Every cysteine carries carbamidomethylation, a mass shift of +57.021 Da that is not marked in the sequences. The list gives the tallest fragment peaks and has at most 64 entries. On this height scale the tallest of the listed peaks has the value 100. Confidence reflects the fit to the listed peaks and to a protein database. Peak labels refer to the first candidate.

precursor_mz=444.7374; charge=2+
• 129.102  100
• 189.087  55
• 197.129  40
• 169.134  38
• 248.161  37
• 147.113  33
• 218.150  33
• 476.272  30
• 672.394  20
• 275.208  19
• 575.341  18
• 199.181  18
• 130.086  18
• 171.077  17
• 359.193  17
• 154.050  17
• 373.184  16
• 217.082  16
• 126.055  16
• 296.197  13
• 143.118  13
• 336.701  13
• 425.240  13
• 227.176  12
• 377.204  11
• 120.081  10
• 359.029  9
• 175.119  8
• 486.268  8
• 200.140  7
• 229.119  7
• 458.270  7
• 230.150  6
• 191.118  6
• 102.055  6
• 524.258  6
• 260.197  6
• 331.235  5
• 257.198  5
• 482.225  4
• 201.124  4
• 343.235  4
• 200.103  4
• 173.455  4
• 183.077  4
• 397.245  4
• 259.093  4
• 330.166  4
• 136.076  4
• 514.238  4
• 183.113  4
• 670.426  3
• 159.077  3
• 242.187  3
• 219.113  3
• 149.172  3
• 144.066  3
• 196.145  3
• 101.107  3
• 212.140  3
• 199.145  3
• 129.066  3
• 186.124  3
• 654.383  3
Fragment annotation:
mz,ion
101.107,K immonium
102.055,E immonium
129.102,y1-H2O
130.086,y1-NH3
147.113,y1
189.087,a2
217.082,b2
230.150,y2-H2O
248.161,y2
296.197,PVV internal
330.166,VET internal
336.701,y6²⁺
359.193,y3-H2O
377.204,y3
425.240,EPVV internal
476.272,y4
575.341,y5
654.383,y6-H2O
672.394,y6
Possible identities:
  SEPVVETK, very strong
PTMs: none
Elemental formula: C38H65N9O15
Calculated monoisotopic mass: 887.4600 Da
Explained intensity: 51%
Backbone bonds with an ion: 6 of 7
Measured neutral mass: 887.460 Da
Order taken from the database: S1-E2

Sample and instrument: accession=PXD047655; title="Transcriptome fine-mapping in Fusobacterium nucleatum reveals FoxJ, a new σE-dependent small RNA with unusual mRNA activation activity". Species sampled: Fusobacterium nucleatum subsp. nucleatum ATCC 23726. The study maps transcript 5' and 3' ends in Fusobacterium nucleatum and characterises FoxJ, a sigma E-dependent small RNA. Proteomics compared cells overexpressing FoxJ from a plasmid with empty-plasmid controls, by analysis of an excised SDS gel band and by label-free total proteome analysis. Conditions of this sample: strain: ATCC 23726; material: cells; genome: NZ_CP028109.1. Protein digestion was performed with trypsin. Instrument: Orbitrap Fusion; fragmentation: HCD.